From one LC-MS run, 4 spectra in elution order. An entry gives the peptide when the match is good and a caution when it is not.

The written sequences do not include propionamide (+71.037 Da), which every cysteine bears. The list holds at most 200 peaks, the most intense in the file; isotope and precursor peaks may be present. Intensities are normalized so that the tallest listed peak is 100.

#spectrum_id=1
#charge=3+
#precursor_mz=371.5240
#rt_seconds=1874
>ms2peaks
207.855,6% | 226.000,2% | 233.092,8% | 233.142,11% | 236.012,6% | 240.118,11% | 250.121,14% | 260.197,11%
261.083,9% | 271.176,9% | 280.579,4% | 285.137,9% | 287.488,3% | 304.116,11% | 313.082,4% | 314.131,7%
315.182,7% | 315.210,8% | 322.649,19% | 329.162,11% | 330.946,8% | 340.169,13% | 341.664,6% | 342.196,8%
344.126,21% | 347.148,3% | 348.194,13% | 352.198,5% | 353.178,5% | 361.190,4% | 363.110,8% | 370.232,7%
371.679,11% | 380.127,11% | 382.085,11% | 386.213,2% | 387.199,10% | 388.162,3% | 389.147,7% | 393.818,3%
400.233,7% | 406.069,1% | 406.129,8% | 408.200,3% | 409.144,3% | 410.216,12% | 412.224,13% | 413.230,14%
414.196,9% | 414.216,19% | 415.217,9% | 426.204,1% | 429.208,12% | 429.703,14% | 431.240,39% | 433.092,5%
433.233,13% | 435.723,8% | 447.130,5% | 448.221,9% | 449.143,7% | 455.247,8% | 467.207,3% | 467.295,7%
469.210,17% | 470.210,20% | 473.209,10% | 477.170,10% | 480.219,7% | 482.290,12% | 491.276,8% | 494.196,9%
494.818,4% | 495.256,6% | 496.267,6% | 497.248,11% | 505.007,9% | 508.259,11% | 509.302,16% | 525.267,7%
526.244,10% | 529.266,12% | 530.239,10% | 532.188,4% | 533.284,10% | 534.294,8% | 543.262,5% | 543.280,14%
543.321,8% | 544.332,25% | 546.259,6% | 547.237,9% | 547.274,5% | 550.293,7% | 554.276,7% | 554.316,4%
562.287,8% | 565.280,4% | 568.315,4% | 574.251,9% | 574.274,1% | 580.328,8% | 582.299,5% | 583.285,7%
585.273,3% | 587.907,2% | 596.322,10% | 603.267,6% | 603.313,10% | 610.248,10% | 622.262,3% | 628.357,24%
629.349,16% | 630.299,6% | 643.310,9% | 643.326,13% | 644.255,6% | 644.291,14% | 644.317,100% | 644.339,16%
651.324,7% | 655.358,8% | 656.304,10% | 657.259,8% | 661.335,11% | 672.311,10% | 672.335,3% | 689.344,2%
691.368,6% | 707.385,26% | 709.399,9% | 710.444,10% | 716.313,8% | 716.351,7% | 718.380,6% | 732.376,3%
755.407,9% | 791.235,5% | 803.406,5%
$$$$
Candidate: unknown

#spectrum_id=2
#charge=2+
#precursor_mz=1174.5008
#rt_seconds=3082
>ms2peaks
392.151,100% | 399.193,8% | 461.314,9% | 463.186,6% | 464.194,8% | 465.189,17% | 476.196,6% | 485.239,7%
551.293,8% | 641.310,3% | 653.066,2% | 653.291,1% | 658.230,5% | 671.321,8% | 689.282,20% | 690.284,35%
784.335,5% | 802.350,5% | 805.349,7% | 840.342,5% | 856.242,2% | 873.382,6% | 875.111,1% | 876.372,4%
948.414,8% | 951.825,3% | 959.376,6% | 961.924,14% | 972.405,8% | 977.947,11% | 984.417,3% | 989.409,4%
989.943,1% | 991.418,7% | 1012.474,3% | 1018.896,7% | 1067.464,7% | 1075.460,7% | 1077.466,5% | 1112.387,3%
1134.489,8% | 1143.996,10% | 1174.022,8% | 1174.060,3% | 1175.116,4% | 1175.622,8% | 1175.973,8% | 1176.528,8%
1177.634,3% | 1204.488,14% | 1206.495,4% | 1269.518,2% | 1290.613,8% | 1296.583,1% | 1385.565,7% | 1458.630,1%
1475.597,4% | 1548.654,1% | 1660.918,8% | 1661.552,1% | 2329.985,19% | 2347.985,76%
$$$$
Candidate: not identified

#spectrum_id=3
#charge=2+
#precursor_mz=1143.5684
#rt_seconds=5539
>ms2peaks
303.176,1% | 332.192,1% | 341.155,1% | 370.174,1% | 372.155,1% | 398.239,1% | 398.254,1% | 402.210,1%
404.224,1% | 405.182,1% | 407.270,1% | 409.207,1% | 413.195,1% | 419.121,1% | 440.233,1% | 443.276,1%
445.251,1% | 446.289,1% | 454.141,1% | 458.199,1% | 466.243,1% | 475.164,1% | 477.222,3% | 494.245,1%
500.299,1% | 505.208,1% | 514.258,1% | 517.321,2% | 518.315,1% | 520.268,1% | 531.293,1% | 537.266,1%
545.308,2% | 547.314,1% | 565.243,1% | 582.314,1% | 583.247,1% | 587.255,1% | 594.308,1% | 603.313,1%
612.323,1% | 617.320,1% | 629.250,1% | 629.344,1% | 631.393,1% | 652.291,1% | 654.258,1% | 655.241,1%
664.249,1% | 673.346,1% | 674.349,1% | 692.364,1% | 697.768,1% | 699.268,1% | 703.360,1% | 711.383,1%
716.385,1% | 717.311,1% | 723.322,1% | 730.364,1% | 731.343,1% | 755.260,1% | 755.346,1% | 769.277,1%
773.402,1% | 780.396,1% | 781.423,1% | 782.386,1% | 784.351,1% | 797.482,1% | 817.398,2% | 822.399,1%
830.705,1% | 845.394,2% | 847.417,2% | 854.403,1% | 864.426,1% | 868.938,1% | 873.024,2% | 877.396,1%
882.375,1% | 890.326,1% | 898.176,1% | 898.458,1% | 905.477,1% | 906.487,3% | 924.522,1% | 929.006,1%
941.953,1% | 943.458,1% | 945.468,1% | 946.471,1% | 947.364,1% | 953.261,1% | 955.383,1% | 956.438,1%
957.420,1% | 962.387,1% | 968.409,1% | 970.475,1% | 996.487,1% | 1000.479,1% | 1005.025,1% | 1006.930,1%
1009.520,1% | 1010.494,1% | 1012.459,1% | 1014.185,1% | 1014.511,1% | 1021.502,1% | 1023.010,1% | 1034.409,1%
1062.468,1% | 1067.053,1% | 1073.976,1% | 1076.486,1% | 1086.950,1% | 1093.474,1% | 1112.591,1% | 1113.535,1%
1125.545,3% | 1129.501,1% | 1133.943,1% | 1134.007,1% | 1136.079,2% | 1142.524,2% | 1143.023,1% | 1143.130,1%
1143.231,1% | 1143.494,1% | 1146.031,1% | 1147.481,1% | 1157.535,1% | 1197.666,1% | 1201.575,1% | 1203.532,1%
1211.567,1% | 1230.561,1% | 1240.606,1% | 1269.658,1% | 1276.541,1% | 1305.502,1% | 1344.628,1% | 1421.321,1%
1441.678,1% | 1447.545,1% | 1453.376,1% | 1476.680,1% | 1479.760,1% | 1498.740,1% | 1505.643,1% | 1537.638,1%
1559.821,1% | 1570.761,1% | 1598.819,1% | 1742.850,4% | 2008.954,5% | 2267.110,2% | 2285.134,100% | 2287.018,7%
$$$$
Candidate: not identified

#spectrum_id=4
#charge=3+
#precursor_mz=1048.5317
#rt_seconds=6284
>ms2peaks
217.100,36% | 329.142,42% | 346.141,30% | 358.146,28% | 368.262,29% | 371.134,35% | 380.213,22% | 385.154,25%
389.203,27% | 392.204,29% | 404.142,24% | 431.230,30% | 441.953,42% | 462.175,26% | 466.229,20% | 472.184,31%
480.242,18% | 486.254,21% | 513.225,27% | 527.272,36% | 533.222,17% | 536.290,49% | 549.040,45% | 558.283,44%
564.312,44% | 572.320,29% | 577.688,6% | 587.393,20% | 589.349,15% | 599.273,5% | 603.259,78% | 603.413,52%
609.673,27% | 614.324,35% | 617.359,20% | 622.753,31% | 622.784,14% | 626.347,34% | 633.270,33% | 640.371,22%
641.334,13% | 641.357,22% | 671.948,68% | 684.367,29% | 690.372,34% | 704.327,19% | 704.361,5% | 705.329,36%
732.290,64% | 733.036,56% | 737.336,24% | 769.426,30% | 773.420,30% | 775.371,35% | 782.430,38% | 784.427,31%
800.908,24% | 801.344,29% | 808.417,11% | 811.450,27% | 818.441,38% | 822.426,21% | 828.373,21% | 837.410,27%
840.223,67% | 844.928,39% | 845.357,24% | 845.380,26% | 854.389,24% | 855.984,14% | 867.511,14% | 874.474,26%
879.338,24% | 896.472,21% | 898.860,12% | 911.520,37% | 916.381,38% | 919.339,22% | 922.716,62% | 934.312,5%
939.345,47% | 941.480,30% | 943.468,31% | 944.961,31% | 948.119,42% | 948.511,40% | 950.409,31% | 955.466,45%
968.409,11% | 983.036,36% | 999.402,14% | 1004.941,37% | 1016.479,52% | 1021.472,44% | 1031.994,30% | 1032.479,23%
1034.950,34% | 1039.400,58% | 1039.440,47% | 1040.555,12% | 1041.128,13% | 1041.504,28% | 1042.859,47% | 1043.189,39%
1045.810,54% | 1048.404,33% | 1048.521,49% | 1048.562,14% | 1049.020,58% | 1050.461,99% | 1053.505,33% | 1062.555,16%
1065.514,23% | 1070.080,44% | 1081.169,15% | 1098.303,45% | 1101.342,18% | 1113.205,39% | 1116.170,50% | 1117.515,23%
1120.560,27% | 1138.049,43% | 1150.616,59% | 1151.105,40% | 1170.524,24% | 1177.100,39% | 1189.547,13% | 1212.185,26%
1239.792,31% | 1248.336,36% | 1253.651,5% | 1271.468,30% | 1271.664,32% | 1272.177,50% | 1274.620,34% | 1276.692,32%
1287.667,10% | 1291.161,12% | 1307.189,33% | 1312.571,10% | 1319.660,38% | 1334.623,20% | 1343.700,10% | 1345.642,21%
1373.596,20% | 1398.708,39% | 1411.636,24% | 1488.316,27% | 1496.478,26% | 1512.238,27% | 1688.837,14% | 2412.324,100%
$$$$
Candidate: unknown

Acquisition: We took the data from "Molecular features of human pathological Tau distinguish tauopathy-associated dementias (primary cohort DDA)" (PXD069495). Organism: Homo sapiens. The sample: material: cerebral cortex; clinical group: Alzheimer disease; extract: sarkosyl-insoluble fraction. The protein sample was treated with trypsin for digestion. Mass spectrometer used: timsTOF Pro.